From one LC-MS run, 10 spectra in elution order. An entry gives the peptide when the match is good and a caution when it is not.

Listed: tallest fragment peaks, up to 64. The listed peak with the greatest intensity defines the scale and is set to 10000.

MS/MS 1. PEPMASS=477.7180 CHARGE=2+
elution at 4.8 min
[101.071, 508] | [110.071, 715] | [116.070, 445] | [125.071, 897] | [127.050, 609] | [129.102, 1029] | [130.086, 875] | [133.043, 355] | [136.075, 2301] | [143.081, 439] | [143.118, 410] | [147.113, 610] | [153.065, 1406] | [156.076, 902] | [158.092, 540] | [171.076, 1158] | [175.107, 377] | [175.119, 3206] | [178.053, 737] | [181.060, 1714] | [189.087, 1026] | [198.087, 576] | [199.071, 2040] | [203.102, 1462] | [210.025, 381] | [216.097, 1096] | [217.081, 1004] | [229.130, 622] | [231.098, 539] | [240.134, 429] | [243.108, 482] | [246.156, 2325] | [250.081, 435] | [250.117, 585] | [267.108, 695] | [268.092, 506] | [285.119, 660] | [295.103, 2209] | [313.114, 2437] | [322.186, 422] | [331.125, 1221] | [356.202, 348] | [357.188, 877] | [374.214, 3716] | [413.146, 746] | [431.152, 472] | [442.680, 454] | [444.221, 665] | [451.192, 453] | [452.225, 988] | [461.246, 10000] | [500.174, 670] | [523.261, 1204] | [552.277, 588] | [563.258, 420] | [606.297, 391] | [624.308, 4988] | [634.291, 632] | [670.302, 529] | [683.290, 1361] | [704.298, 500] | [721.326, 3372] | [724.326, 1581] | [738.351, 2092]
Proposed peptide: [+27.9949]-STNYSQAR (85%); another sequence or form (15%)
Elemental formula: C38H59N13O16
Backbone bonds with an ion: 6 of 7
Peak labels: 101.07 Q immonium, 136.08 Y immonium, 158.09 y1-NH3, 175.12 y1, 189.09 a2, 198.09 int(TN-H2O), 199.07 b2-H2O, 216.10 int(TN), 217.08 b2, 229.13 y2-NH3, 246.16 y2, 313.11 b3-H2O, 331.13 b3, 356.20 y3-H2O, 357.19 y3-NH3, 374.21 y3, 444.22 y4-NH3, 461.25 y4, 606.30 y5-H2O, 624.31 y5, 721.33 y6-NH3, 738.35 y6

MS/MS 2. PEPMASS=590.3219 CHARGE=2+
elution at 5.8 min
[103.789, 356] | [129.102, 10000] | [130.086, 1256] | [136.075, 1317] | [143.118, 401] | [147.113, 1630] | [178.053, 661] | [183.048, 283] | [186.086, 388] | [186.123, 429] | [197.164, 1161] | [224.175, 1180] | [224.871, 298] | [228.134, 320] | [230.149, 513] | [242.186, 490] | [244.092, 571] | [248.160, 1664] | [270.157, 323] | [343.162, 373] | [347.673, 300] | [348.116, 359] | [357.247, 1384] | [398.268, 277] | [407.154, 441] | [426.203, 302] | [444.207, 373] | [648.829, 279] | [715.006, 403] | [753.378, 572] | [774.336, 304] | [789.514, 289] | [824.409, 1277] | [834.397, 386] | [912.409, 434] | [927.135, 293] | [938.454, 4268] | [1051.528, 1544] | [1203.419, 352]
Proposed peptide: KINAYAD[+57.0215]VTK (70%); another sequence or form (30%)
Peak labels: 129.10 y1-H2O, 130.09 y1-NH3, 136.08 Y immonium, 147.11 y1, 186.09 int(NA), 224.18 b2-H2O, 228.13 int(IN), 230.15 y2-H2O, 242.19 b2, 244.09 int(AD[+57.0215]), 248.16 y2, 343.16 int(AD[+57.0215]V), 407.15 int(YAD[+57.0215]), 444.21 int(AD[+57.0215]VT), 753.38 y6, 824.41 y7, 938.45 y8, 1051.53 y9

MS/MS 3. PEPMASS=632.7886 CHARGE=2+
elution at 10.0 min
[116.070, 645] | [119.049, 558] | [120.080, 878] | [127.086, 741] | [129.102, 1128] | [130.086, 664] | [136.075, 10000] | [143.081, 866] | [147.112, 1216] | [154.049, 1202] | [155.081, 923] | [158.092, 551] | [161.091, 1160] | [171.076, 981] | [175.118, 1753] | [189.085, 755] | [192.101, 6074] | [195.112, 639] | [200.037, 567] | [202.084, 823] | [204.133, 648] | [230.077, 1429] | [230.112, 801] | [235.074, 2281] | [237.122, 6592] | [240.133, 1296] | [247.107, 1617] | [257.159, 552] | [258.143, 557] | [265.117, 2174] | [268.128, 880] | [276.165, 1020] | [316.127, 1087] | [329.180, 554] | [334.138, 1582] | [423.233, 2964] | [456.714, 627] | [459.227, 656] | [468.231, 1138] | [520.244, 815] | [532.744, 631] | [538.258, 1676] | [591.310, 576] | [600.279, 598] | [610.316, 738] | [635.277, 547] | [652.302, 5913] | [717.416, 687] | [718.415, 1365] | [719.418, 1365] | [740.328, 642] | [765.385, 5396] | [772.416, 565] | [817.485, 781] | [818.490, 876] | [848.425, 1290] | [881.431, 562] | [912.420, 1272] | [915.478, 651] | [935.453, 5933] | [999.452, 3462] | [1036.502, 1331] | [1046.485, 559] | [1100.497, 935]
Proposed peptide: YTSM[+15.9949]INDFTR with an M+1 precursor (99%)
Elemental formula: C54H82N14O19S
Backbone bonds with an ion: 9 of 9
Peak labels: 120.08 F immonium, 136.08 Y immonium, 158.09 y1-NH3, 161.09 int(TS-CO), 171.08 int(TS-H2O), 175.12 y1, 189.09 int(TS), 230.08 int(ND), 235.07 int(SM[+15.9949]), 237.12 a2, 247.11 b2-H2O, 265.12 b2, 276.17 y2, 334.14 b3-H2O, 423.23 y3, 456.71 y7^2+, 520.24 y4-H2O, 538.26 y4, 635.28 y5-NH3, 652.30 y5, 765.39 y6, 848.43 y7-CH4SO, 912.42 y7, 935.45 y8-CH4SO, 999.45 y8, 1036.50 y9-CH4SO, 1100.50 y9

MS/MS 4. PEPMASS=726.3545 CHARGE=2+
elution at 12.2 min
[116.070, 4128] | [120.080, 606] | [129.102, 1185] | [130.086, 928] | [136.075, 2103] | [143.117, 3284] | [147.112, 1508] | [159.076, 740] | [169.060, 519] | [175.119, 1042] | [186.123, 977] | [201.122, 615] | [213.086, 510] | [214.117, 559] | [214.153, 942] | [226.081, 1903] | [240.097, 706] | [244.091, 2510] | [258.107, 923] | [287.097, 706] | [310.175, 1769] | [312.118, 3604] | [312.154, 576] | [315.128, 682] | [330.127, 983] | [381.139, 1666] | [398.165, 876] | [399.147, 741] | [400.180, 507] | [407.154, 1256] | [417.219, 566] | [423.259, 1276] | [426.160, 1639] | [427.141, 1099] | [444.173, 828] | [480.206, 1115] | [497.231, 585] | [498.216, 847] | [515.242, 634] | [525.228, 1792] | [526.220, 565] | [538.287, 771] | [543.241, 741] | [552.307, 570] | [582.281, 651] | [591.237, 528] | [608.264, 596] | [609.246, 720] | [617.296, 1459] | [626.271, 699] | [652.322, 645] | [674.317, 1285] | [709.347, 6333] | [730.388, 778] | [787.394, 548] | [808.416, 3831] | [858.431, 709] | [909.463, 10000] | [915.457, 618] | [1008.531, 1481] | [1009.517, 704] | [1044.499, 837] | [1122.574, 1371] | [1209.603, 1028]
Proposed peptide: EGE[+14.0157]NVTVGNDLYK (80%); E[+14.0157]GENVTVGNDLYK (10%)
Peak labels for the leading candidate: 129.10 y1-H2O, 130.09 y1-NH3, 136.08 Y immonium, 147.11 y1, 159.08 a2, 169.06 b2-H2O, 186.12 int(NV-CO), 201.12 int(VT), 214.12 int(NV), 240.10 int(E[+14.0157]N-H2O), 258.11 int(E[+14.0157]N), 287.10 int(GND), 310.18 y2, 312.12 b3-H2O, 315.13 int(GE[+14.0157]N), 330.13 b3, 400.18 int(GNDL), 423.26 y3, 426.16 b4-H2O, 427.14 b4-NH3, 444.17 b4, 515.24 a5, 525.23 b5-H2O, 538.29 y4, 543.24 b5, 626.27 b6-H2O, 652.32 y5, 709.35 y6, 808.42 y7, 909.46 y8, 1008.53 y9, 1122.57 y10

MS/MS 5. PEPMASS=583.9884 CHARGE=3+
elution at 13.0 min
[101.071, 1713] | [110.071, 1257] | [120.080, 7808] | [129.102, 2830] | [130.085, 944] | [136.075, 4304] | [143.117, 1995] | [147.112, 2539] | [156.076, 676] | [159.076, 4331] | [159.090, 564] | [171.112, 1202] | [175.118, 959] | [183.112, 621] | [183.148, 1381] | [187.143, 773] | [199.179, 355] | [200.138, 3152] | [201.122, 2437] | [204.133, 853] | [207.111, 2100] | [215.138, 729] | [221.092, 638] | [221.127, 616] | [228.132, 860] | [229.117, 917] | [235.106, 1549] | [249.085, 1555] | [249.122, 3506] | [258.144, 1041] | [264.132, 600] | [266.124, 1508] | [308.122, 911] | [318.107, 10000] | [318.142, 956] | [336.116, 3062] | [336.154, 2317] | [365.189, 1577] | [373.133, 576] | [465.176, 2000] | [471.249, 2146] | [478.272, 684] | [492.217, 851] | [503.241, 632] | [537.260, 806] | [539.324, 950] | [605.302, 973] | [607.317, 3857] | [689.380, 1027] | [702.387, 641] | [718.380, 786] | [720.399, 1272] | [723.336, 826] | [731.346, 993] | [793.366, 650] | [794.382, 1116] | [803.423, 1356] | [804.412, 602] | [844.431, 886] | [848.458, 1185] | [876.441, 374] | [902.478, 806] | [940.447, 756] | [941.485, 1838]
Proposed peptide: [+57.0215]-AHVLEIQVNGGSIVEK (45%); AH[+57.0215]VLEIQVNGGSIVEK (30%); another sequence or form (25%)
Peak labels for the leading candidate: 101.07 a1, 110.07 H immonium, 129.10 y1-H2O, 130.09 y1-NH3, 147.11 y1, 258.14 y2-H2O, 266.12 b2, 365.19 b3, 478.27 b4, 607.32 b5, 689.38 y7, 702.39 b6-H2O, 720.40 b6, 803.42 y8, 848.46 b7

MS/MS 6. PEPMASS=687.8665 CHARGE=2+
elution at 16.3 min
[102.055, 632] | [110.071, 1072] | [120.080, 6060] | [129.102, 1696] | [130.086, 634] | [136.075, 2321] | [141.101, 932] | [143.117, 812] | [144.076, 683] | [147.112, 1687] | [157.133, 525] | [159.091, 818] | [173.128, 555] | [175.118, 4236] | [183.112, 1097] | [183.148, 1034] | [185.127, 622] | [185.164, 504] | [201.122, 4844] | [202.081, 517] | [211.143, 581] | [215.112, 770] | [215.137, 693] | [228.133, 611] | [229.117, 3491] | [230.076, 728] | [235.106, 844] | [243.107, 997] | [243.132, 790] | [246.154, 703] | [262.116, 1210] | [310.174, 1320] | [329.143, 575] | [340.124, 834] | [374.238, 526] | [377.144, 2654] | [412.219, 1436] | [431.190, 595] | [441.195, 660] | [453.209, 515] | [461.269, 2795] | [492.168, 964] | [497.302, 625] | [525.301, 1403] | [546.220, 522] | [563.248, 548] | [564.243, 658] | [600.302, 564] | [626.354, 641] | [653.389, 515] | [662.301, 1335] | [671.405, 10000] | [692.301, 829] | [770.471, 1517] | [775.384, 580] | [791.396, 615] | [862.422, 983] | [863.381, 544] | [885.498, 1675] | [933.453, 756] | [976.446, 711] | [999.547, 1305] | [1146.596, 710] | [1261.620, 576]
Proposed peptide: IDFNN[+0.9840]VPISNIK (98%)
Elemental formula: C62H99N15O20
Backbone bonds with an ion: 8 of 11
Peak labels: 120.08 F immonium, 129.10 y1-H2O, 130.09 y1-NH3, 147.11 y1, 183.15 int(PI-CO), 201.12 a2, 202.08 int(SN), 211.14 int(PI), 228.13 int(NI), 229.12 b2, 230.08 int(NN[+0.9840]), 262.12 int(FN), 329.14 int(NN[+0.9840]V), 374.24 y3, 377.14 int(DFN), 412.22 int(PISN), 461.27 y4, 492.17 int(DFNN[+0.9840]), 525.30 int(PISNI), 653.39 y6-H2O, 671.41 y6, 770.47 y7, 885.50 y8, 999.55 y9

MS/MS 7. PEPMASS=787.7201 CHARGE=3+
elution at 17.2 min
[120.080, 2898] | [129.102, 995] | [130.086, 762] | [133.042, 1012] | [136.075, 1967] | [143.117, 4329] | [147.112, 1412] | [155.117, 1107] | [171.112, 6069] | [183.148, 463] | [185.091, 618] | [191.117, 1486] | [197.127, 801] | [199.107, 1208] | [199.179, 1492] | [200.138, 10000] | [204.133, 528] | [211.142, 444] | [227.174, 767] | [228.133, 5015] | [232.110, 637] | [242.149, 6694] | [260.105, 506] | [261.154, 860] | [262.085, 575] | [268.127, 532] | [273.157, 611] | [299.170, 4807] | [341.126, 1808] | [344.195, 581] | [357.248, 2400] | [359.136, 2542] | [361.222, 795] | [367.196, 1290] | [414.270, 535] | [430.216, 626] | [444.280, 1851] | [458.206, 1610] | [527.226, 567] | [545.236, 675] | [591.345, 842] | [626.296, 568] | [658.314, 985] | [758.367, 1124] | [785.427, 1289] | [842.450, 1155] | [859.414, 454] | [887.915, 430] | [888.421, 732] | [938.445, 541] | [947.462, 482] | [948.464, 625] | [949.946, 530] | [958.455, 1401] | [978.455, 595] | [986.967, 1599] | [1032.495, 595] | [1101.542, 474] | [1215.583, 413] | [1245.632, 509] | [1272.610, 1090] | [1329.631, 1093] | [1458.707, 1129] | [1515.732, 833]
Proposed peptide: GIAFPTC[+57.0215]VSVNNC[+57.0215]VGH[+57.0215]FSPLK (90%)
Elemental formula: C104H161N29O30S2
Backbone bonds with an ion: 15 of 20
Peak labels: 120.08 F immonium, 129.10 y1-H2O, 130.09 y1-NH3, 133.04 C(cam) immonium, 143.12 a2, 147.11 y1, 171.11 b2, 242.15 b3, 341.13 int(PTC[+57.0215]-H2O), 357.25 y3, 359.14 int(PTC[+57.0215]), 444.28 y4, 458.21 int(PTC[+57.0215]V), 545.24 int(PTC[+57.0215]VS), 591.35 y5, 758.37 y13^2+, 785.43 y6, 842.45 y7, 887.92 y15^2+, 888.42 y15^2+ isotope, 938.45 y16^2+, 978.46 y17-NH3^2+, 986.97 y17^2+, 1101.54 y9, 1215.58 y10, 1329.63 y11, 1515.73 y13

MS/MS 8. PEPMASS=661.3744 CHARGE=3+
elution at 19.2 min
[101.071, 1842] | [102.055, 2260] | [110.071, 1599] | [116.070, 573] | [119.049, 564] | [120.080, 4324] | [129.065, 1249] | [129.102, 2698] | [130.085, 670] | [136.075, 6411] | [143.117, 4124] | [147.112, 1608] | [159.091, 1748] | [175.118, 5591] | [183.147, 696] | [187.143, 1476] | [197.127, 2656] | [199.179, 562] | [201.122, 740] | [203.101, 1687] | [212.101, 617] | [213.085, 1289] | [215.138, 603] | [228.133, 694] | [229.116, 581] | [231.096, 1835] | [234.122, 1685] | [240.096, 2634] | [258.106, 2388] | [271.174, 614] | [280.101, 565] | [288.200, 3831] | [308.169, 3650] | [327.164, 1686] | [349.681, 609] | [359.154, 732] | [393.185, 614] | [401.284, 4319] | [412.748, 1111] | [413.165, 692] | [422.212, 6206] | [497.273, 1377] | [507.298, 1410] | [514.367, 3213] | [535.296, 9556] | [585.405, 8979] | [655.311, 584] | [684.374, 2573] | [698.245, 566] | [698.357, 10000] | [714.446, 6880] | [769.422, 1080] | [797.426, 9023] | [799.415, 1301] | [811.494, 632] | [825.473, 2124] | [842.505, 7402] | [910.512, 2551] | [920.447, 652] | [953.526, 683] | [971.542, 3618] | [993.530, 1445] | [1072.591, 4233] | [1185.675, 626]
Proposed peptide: [+57.0215]-IHNIYVLTEQEALLLR (50%); IH[+57.0215]NIYVLTEQEALLLR (25%); another sequence or form (25%)
Peak labels for the leading candidate: 101.07 Q immonium, 102.06 E immonium, 110.07 H immonium, 136.08 Y immonium, 143.12 a1, 175.12 y1, 187.14 int(LT-CO), 197.13 int(LT-H2O), 203.10 int(TE-CO), 213.09 int(TE-H2O), 215.14 int(LT), 228.13 int(NI), 231.10 int(TE), 240.10 int(EQ-H2O), 258.11 int(EQ), 271.17 y2-NH3, 288.20 y2, 308.17 b2, 349.68 b5^2+, 359.15 int(TEQ), 401.28 y3, 412.75 y7-H2O^2+, 422.21 b3, 497.27 b8-H2O^2+, 507.30 a4, 514.37 y4, 535.30 b4, 585.41 y5, 698.36 b5, 714.45 y6, 797.43 b6, 825.47 y7-NH3, 842.51 y7, 910.51 b7, 953.53 y8-H2O, 971.54 y8, 1072.59 y9, 1185.68 y10

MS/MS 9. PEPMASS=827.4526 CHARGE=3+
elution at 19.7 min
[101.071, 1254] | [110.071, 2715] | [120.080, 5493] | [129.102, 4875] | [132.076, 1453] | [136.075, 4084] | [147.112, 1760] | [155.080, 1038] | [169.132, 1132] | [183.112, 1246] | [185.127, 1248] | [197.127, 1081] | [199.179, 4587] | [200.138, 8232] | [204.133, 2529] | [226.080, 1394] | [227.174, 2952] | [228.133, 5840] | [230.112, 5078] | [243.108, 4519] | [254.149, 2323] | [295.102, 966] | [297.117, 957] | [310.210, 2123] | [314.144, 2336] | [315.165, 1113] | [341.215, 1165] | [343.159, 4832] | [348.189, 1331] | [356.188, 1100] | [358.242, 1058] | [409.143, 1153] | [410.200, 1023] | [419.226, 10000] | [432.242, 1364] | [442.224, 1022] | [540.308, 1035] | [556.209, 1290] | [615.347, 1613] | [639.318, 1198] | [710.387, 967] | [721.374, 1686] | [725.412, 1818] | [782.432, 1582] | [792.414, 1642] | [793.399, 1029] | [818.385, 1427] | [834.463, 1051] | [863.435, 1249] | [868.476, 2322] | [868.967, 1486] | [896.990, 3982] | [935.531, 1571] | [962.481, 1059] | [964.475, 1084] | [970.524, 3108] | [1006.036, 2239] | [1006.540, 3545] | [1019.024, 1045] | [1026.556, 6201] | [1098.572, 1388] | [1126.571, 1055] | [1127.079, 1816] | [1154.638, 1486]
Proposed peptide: ILNQAFGPGGWALKPFGPPVVEGK with an M+1 precursor (99%)
Elemental formula: C119H179N29O29
Backbone bonds with an ion: 13 of 23
Peak labels: 101.07 Q immonium, 120.08 F immonium, 129.10 y1-H2O, 147.11 y1, 199.18 a2, 204.13 y2, 227.17 b2, 314.14 int(NQA), 315.17 y3-H2O, 341.22 b3, 356.19 int(LNQ), 432.24 y4, 540.31 b5, 725.41 y7, 782.43 y8, 868.48 y17^2+, 868.97 b17-H2O^2+, 896.99 y18^2+, 970.52 y19^2+, 1006.04 y20^2+, 1006.54 y20^2+ isotope, 1026.56 y10, 1127.08 y22^2+, 1154.64 y11

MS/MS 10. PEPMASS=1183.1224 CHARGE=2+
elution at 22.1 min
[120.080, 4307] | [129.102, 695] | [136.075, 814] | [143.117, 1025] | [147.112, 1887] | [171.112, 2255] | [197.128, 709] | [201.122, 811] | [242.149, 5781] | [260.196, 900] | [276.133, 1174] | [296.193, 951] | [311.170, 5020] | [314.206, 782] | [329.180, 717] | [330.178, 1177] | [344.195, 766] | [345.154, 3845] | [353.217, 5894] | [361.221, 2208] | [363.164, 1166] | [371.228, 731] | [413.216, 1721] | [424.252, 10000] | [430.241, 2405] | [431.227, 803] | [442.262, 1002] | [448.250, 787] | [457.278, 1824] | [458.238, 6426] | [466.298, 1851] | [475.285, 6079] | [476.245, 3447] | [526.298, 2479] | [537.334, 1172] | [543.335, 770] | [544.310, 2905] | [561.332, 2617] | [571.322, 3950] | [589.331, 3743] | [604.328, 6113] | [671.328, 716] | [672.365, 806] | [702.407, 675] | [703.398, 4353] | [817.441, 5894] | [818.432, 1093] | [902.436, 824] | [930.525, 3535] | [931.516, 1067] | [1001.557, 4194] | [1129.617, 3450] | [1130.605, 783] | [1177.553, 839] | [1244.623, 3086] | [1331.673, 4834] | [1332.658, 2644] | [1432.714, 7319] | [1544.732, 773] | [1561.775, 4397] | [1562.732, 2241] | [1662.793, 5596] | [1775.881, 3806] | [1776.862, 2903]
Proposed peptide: IGAFSILTETSDQALNVESQLK with an M+1 precursor (98%)
Elemental formula: C103H170N26O37
Backbone bonds with an ion: 18 of 21
Peak labels: 120.08 F immonium, 129.10 y1-H2O, 143.12 a2, 147.11 y1, 171.11 b2, 201.12 int(SI), 242.15 b3, 260.20 y2, 276.13 int(GAF), 296.19 int(SIL-H2O), 311.17 int(SQL-H2O), 314.21 int(SIL), 329.18 int(SQL), 363.16 int(GAFS), 371.23 y3-NH3, 448.25 a5, 457.28 y4-H2O, 458.24 b5-H2O, 475.29 y4, 476.25 b5, 561.33 a6, 571.32 b6-H2O, 589.33 b6, 604.33 y5, 702.41 b7, 703.40 y6, 817.44 y7, 930.53 y8, 1001.56 y9, 1129.62 y10, 1244.62 y11, 1331.67 y12, 1432.71 y13, 1544.73 y14-NH3, 1561.78 y14, 1662.79 y15, 1775.88 y16

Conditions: Species listed for the study: Dictyostelium discoideum and Salmonella enterica subsp. enterica serovar Typhimurium str. 14028S. The study asks how the Salmonella Typhimurium effectors SopB and SifA remodel the Salmonella-containing vacuole in the amoeba Dictyostelium discoideum. Fractions enriched in the vacuoles were isolated from amoebae infected with wild-type, sopB or sifA bacteria and analysed by gel-fractionated shotgun proteomics. Sample conditions: fraction: gel slice 6. The sample was digested using trypsin. Mass spectrometer Q Exactive, fragmentation HCD.